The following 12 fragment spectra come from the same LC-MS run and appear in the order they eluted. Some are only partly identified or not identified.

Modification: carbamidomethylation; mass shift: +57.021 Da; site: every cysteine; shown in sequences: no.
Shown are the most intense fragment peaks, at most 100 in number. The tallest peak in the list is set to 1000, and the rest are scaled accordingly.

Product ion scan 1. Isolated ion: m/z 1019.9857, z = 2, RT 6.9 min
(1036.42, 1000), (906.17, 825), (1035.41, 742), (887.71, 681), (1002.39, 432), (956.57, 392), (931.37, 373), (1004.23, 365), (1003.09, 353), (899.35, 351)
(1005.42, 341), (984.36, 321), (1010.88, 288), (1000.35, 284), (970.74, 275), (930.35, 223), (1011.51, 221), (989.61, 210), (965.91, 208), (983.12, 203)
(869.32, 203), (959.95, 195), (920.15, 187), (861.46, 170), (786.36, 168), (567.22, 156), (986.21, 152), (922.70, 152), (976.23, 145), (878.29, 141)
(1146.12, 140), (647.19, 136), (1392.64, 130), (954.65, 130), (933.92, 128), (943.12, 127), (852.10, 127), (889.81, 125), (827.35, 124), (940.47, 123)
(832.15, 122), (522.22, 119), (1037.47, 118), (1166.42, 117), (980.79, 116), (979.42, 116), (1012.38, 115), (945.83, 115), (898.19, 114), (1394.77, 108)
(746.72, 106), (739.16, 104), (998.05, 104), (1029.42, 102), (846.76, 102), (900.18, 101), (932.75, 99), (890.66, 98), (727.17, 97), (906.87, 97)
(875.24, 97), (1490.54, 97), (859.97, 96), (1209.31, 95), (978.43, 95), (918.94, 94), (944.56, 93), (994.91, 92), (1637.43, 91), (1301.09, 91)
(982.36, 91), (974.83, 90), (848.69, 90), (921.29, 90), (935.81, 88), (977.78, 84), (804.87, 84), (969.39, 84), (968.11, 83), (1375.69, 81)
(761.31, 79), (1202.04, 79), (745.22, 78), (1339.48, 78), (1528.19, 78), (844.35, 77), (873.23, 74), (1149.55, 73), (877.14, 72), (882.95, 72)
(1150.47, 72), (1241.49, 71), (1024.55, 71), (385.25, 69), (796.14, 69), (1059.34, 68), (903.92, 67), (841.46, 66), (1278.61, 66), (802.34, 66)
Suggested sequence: KHHEDEIDHHSKEIER
Match confidence: probable
Fragment assignments: y6 761.31 | y8 1035.41 | y11 1392.64 | y14++ 887.71 | b5 647.19 | b8 1004.23 | b10 1278.61 | y11-NH3 1375.69 | b3-H2O 385.25 | a7 861.46 | parent-H2O++ 1010.88

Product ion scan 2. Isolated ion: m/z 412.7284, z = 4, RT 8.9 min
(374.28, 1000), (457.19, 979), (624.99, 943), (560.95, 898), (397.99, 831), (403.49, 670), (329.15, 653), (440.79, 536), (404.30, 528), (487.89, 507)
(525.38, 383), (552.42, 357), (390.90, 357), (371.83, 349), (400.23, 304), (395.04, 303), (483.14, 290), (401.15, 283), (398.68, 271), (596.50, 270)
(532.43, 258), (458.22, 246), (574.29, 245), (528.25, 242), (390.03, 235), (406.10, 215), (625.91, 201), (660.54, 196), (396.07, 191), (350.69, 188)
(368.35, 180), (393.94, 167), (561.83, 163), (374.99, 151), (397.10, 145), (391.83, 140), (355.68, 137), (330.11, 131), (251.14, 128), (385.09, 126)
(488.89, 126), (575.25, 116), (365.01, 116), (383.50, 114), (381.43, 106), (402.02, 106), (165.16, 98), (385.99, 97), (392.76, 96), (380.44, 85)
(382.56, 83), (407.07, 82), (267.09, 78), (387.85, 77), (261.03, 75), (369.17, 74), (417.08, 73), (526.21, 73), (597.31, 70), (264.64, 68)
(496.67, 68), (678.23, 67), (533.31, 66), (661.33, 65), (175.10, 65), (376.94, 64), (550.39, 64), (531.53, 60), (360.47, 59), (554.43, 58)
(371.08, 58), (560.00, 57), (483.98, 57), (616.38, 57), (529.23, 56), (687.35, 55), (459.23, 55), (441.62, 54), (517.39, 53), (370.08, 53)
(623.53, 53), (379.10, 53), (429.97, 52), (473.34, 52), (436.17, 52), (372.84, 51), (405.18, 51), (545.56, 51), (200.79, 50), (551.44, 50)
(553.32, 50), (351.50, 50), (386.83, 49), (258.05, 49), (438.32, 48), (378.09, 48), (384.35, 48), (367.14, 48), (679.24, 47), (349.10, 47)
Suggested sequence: KLPKNEPQNAAGAPGR
Match confidence: confident
Fragment assignments: y1 175.10 | y3 329.15 | y4 400.23 | y5 457.19 | y6 528.25 | b6++ 355.68 | b9++ 525.38 | b10++ 560.95 | b10+++ 374.28 | b11++ 596.50 | b11+++ 397.99 | b12++ 624.99 | b13++ 660.54 | b13+++ 440.79 | y5 M+1 458.22 | y6 M+1 529.23

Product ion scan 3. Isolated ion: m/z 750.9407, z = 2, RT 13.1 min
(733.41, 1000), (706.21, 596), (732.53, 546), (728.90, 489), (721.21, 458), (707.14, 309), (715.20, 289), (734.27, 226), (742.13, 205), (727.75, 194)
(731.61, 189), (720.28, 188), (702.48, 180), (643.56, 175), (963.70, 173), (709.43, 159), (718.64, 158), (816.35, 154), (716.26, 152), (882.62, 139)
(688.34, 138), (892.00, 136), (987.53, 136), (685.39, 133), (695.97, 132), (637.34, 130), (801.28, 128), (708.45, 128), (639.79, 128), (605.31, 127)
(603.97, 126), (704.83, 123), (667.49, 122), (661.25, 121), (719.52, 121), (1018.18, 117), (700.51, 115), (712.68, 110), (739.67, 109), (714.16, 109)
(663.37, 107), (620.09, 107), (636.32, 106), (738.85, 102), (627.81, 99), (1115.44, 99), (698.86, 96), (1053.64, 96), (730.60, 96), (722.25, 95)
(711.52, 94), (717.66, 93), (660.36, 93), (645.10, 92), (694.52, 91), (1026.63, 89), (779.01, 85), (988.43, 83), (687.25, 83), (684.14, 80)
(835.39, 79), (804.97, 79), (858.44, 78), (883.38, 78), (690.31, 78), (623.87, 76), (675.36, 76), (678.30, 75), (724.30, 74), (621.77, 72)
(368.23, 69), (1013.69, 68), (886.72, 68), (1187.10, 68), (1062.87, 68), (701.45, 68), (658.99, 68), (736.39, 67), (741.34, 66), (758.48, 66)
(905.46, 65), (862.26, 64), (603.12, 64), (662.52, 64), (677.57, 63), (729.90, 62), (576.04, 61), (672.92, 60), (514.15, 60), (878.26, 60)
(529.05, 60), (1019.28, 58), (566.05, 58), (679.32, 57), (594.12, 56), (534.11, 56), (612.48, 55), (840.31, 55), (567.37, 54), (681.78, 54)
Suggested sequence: EKKQITTSPITVR
Match confidence: possible
Could also be: LDGVKEKALVSSVR [unlikely]
More than one peptide fits the precursor and some of the fragments.
Fragment assignments, taking the likeliest candidate: y9 987.53 | b4 514.15 | b9 1013.69 | y5-H2O 567.37 | b3-H2O 368.23 | parent-H2O++ 742.13 | y9 M+1 988.43

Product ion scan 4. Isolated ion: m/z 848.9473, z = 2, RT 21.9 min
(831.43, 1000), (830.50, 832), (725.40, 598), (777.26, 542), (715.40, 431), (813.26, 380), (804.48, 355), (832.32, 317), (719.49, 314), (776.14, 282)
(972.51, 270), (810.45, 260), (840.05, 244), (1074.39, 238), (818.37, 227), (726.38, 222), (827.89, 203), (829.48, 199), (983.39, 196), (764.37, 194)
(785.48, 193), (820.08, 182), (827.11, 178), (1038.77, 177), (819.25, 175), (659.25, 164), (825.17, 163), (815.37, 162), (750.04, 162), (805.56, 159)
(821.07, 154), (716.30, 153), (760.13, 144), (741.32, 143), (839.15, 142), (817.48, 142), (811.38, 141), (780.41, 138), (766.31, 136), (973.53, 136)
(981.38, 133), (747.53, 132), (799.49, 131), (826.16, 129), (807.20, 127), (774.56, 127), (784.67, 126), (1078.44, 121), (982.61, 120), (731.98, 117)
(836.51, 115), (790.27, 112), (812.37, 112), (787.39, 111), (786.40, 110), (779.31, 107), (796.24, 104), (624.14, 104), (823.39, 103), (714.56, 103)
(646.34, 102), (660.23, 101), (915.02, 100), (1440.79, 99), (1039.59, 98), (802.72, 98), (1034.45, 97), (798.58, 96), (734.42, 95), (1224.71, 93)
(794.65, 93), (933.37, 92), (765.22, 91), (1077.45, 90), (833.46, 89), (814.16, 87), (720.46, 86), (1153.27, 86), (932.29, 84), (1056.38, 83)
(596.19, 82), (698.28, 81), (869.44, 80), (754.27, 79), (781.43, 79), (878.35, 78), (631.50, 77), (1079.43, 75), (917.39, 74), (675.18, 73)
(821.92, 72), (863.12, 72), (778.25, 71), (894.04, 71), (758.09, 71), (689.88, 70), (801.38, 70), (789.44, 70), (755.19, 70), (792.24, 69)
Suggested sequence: KQSEADLAEPRPDLK
Match confidence: probable
Fragment assignments: y6 725.40 | y9 1038.77 | y11 1224.71 | y13 1440.79 | b6 659.25 | b9 972.51 | b13++ 719.49 | b7-H2O 754.27 | a6 631.50 | parent-H2O++ 840.05 | y6 M+1 726.38 | b9 M+1 973.53 | y9 M+1 1039.59

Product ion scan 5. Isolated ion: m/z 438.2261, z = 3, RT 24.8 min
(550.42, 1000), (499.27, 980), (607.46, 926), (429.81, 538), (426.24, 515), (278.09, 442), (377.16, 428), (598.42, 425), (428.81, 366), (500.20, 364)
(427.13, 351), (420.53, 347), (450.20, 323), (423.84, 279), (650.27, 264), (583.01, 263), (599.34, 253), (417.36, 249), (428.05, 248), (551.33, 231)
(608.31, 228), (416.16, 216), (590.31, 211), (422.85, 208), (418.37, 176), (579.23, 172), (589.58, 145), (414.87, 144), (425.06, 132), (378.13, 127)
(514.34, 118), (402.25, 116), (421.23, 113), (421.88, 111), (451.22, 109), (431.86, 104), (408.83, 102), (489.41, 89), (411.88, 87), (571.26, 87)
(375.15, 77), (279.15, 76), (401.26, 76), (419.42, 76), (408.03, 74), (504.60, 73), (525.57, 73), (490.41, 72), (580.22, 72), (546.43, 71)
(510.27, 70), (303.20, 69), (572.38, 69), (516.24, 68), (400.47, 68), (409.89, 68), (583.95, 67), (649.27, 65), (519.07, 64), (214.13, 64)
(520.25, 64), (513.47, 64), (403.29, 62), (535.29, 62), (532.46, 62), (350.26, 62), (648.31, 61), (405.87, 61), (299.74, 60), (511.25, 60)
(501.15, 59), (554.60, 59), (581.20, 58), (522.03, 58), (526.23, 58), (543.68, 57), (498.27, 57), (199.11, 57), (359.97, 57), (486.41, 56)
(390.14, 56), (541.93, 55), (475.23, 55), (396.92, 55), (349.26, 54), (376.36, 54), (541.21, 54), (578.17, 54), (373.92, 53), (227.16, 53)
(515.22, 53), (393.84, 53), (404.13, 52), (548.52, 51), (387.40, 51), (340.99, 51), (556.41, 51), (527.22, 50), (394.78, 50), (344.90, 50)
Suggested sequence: VNGKFSTEFQR
Match confidence: probable
Fragment assignments: y2 303.20 | y3 450.20 | y4 579.23 | y9++ 550.42 | y10++ 607.46 | b2 214.13 | y3 M+1 451.22 | y4 M+1 580.22

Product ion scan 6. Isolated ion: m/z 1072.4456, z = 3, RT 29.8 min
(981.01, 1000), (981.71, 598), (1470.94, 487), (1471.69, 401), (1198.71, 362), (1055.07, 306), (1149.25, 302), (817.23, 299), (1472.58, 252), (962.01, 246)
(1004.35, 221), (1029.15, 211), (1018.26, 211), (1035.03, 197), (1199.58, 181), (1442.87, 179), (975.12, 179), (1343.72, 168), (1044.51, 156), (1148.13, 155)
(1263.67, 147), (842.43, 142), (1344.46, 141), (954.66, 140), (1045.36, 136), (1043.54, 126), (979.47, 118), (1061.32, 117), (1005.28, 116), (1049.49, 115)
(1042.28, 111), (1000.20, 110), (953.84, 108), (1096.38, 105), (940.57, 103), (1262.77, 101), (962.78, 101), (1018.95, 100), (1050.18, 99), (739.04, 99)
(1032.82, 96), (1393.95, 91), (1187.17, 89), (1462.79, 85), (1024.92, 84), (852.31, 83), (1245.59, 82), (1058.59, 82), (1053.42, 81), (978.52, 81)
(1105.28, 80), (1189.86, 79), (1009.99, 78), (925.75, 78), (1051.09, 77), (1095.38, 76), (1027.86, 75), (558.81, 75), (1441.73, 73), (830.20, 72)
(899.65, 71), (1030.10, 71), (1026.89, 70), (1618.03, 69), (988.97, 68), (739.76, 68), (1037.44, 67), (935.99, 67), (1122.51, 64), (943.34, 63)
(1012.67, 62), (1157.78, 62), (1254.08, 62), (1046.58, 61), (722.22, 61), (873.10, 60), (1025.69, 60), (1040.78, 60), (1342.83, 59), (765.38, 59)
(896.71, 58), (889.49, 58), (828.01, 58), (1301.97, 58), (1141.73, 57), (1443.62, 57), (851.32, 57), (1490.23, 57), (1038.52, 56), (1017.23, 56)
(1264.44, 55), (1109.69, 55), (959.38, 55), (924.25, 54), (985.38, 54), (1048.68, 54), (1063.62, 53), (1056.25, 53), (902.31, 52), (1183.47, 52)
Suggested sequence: FQGPTCETCQTCLGVCAEHKECVQCR
Match confidence: confident
Fragment assignments: y5 722.22 | y6 851.32 | y7 979.47 | y9 1245.59 | y11++ 739.04 | y13++ 817.23 | y15++ 953.84 | y16++ 1004.35 | y18++ 1148.13 | y19++ 1198.71 | y22++ 1393.95 | y23+++ 962.01 | y24++ 1470.94 | y24+++ 981.01 | a9 1053.42

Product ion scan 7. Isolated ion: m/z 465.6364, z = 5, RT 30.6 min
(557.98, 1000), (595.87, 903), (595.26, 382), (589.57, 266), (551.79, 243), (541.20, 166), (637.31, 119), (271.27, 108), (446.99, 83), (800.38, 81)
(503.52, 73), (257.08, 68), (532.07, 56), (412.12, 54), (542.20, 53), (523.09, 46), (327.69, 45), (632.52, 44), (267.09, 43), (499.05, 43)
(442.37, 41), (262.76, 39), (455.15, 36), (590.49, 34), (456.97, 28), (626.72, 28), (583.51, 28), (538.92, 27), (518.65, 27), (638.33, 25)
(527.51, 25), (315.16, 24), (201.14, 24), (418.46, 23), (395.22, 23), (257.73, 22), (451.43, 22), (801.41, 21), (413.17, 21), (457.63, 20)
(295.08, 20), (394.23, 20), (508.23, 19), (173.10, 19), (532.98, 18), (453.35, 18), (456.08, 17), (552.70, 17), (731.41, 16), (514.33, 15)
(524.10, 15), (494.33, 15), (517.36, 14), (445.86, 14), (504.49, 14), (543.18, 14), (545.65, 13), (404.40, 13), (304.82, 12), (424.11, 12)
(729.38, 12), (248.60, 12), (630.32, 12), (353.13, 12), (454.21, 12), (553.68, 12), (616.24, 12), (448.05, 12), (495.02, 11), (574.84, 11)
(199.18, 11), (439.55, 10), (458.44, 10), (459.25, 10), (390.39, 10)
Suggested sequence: GETGPAGPSGAPGPAGARGAPGPQGPR
Match confidence: unlikely
Fragment assignments: y13++ 595.87 | b20-NH3++ or b20-H2O++ 800.38

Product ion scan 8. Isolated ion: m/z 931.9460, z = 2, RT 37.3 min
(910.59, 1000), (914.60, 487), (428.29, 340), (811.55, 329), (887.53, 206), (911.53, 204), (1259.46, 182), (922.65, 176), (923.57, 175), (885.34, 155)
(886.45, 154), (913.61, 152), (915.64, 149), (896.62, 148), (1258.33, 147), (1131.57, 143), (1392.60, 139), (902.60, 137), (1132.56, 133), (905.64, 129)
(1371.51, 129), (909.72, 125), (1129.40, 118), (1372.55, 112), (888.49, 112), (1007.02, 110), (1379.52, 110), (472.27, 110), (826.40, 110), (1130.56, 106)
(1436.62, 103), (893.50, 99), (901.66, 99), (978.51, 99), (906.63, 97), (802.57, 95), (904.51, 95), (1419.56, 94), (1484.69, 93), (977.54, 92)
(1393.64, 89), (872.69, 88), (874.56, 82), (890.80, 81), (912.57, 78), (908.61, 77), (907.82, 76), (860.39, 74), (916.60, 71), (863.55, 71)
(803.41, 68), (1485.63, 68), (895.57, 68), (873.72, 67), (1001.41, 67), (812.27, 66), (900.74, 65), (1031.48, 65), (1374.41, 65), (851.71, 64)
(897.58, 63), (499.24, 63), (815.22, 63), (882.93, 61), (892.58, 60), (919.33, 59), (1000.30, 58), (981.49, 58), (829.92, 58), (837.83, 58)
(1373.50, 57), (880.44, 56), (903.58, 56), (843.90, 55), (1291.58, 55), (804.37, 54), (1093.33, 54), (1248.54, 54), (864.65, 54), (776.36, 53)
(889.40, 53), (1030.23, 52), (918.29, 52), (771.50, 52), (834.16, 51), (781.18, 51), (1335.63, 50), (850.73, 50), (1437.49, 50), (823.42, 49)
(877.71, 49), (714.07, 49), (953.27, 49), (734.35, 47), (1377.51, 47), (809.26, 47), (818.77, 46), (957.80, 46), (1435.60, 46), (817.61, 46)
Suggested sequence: IKHLLEEDGGSYWCR
Match confidence: probable
Fragment assignments: y7 885.34 | y8 1000.30 | y9 1129.40 | y10 1258.33 | y11 1371.51 | y12 1484.69 | y13++ 811.55 | b6 734.35 | b7 863.55 | b8 978.51 | y9 M+1 1130.56 | y11 M+1 1372.55 | y12 M+1 1485.63

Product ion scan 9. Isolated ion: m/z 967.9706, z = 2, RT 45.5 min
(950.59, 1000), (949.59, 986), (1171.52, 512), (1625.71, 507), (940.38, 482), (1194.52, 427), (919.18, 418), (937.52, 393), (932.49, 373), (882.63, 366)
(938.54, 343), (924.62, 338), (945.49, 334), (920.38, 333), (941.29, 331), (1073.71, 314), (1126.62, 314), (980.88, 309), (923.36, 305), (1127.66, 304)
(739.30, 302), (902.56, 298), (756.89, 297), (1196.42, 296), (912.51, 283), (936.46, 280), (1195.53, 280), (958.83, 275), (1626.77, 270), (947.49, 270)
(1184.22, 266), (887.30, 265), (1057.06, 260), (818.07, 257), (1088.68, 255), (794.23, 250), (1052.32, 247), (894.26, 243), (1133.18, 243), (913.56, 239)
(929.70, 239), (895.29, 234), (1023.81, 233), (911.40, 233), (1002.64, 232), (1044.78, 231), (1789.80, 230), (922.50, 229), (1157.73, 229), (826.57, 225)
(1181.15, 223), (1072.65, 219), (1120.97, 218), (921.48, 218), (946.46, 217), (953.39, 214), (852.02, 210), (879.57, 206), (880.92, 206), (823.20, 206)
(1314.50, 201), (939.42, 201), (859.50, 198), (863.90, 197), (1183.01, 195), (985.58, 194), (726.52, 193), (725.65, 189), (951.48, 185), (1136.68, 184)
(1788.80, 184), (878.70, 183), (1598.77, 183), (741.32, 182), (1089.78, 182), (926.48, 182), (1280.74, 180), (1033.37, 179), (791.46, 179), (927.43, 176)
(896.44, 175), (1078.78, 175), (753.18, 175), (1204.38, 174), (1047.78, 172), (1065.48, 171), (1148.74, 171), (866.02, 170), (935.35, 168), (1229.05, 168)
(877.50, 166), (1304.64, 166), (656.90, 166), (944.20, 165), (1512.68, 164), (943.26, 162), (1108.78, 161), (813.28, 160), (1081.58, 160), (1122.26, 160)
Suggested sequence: LGLPSRDYYECTGIYK
Match confidence: confident
Fragment assignments: y6 741.32 | y8 1033.37 | y9 1196.42 | y13++ 826.57 | y15++ 911.40 | b7 739.30 | b9 1065.48 | b10 1194.52 | b13 1512.68 | b14 1625.71 | b15 1788.80 | b8 or y15-H2O++ 902.56 | parent-H2O++ 958.83 | b10 M+1 1195.53 | b14 M+1 1626.77 | b15 M+1 1789.80

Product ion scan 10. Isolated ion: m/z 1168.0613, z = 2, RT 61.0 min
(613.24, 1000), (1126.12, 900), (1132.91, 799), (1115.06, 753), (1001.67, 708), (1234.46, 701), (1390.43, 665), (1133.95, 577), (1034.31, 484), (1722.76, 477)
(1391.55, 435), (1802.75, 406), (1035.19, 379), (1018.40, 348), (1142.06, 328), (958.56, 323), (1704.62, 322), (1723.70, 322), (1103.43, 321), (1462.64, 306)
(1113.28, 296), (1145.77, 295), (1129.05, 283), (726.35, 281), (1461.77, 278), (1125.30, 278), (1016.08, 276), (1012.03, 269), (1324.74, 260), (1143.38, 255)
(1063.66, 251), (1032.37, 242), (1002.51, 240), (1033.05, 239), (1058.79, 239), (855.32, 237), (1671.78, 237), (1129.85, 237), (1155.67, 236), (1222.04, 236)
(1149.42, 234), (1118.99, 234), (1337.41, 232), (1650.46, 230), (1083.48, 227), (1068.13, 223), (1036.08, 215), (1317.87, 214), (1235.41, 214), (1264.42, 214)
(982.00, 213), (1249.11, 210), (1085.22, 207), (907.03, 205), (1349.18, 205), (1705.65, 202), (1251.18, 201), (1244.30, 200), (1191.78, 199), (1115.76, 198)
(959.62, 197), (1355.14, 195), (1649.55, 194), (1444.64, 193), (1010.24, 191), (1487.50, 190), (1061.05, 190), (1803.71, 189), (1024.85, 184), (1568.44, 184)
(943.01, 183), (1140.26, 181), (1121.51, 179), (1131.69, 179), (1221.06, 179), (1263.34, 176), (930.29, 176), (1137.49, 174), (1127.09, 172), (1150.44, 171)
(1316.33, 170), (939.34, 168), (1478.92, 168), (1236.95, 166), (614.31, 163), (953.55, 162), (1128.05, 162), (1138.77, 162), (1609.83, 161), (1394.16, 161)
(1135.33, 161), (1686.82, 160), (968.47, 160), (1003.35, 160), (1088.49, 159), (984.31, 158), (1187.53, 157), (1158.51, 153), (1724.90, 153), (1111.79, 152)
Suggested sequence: LSSSGTPMLAGVSEYELPEDPR
Match confidence: confident
Fragment assignments: y5 613.24 | y6 726.35 | y7 855.32 | y8 1018.40 | y10 1234.46 | y12 1390.43 | y16 1802.75 | y20++ 1068.13 | b17 1722.76 | b12-H2O 1083.48 | b15-H2O 1462.64 | y5 M+1 614.31 | y10 M+1 1235.41 | y12 M+1 1391.55 | b17 M+1 1723.70 | y16 M+1 1803.71

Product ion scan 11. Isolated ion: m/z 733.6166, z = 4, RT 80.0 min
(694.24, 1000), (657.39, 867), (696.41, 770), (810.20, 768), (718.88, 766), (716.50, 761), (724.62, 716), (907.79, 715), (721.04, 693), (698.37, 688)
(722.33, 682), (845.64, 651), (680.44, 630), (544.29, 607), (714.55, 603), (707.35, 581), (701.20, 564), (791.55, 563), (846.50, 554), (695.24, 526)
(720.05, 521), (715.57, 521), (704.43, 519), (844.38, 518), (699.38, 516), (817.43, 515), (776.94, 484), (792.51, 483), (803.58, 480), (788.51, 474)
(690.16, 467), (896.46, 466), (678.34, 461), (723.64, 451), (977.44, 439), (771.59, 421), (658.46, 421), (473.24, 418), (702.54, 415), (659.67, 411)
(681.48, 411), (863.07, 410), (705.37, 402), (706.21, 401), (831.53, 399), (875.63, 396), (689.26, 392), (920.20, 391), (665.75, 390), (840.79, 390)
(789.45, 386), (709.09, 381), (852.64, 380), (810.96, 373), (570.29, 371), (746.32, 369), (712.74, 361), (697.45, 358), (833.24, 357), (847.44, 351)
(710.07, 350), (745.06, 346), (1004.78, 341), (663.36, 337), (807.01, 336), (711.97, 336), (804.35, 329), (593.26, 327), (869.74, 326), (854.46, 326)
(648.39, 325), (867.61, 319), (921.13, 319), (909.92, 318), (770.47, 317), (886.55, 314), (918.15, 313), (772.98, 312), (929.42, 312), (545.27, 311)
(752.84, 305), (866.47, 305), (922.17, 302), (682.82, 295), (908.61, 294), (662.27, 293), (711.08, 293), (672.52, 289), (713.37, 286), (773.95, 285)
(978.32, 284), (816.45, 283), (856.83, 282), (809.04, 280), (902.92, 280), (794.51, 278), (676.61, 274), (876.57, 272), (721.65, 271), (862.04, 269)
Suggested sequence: LLTLEQPQGDSMMTCEQAQLLANLAR
Match confidence: probable
Fragment assignments: y4 473.24 | y5 544.29 | y6 657.39 | y7 770.47 | y15++ 875.63 | b5 570.29 | b6 698.37 | y6 M+1 658.46

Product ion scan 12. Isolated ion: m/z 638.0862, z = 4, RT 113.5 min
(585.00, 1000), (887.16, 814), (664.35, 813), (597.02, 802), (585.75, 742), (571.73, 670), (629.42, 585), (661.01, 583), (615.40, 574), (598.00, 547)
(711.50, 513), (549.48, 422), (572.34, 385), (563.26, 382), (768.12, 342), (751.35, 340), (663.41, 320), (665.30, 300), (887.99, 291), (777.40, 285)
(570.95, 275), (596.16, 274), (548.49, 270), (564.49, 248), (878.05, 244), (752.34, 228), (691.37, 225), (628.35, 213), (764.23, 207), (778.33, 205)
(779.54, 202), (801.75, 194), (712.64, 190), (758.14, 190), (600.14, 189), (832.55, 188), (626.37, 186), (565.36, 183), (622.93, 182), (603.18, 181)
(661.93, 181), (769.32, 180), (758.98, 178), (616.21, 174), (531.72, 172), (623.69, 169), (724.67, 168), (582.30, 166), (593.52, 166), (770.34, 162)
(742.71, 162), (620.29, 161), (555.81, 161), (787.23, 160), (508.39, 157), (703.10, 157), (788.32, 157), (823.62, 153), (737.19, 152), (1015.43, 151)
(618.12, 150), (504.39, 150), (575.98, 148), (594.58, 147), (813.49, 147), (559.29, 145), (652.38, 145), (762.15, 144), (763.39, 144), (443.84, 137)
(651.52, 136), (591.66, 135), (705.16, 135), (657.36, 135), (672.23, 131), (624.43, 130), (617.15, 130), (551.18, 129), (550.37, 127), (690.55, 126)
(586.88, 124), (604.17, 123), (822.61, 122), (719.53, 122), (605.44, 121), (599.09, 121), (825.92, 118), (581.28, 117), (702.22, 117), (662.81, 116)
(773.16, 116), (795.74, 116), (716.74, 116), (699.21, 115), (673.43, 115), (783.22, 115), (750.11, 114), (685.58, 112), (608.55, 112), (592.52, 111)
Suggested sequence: IQEEGTEVELTGKGATEITTTITK
Match confidence: confident
Fragment assignments: y5 563.26 | y6 664.35 | y7 777.40 | y13++ 661.01 | y14++ 711.50 | y15++ 768.12 | y16++ 832.55 | b7 787.23 | b9 1015.43 | b17++ 887.16 | y6 M+1 665.30

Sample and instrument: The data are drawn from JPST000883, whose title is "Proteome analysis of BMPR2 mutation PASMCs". The sample comes from Mus musculus. Experimental condition: material: pulmonary artery smooth muscle cells; genotype: BMPR2 mutant, PERK conditional knockout; treatment: hypoxia. Digestion was done with trypsin. The instrument was Orbitrap Fusion ETD. Fragment masses are of low resolution, good to about 0.5 m/z.